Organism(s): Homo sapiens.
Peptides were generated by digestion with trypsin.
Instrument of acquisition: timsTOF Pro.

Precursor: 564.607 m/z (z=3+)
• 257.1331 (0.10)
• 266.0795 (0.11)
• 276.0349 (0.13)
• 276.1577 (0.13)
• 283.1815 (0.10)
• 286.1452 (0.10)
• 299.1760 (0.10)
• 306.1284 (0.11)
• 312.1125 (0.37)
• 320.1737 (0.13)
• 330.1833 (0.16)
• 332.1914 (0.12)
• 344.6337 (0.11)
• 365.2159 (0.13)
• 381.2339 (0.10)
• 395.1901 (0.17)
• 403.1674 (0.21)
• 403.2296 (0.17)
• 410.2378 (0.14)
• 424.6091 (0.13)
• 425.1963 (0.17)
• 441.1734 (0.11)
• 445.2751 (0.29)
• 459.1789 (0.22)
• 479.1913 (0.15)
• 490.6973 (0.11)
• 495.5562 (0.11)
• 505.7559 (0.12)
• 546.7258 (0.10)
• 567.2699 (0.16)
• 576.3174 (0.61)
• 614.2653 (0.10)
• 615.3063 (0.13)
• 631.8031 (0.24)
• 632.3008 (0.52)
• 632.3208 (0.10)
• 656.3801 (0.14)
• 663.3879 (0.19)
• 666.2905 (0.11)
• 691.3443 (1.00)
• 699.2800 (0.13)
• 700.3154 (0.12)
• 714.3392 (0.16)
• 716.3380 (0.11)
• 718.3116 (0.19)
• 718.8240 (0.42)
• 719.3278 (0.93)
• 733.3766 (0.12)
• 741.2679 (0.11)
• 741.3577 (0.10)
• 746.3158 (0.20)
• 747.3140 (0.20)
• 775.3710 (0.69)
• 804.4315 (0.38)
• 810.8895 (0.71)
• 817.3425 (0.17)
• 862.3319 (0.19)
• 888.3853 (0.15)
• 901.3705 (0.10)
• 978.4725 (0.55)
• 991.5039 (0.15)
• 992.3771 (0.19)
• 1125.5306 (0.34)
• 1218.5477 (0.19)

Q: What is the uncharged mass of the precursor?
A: 1690.799 Da. Working: subtract the proton mass 1.00728 from the m/z, then multiply by 3.

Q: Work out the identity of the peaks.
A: y3 +NAK at 332.1914, y4 +L at 445.2751, y5 +M at 576.3174, y6 +D at 691.3443, y7 +I at 804.4315, y8 +C(+71.04) at 978.4725, y9 +F at 1125.5306, y10^2+ +H at 631.8031, y11^2+ +C(+71.04) at 718.8240, y12^2+ +L at 775.3710, y13^2+ +A at 810.8895, b5 at 567.2699, b6 +F at 714.3392, b7 +C(+71.04) at 888.3853, internal C(+71.04)H at 312.1125, internal C(+71.04)ID at 403.1674, internal LC(+71.04)H at 425.1963, internal C(+71.04)HF at 459.1789

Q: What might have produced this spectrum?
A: AALC(+71.04)HFC(+71.04)IDMLNAK
Posterior probability: 99%

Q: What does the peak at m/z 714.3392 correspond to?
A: The ion b6 accounts for m/z 714.3392: the first 6 residues (AALCHF), charge 1+.

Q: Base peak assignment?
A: m/z 691.3443 is due to y6, that is, the last 6 residues (DMLNAK), charge 1+.

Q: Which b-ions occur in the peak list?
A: b5, b6 and b7.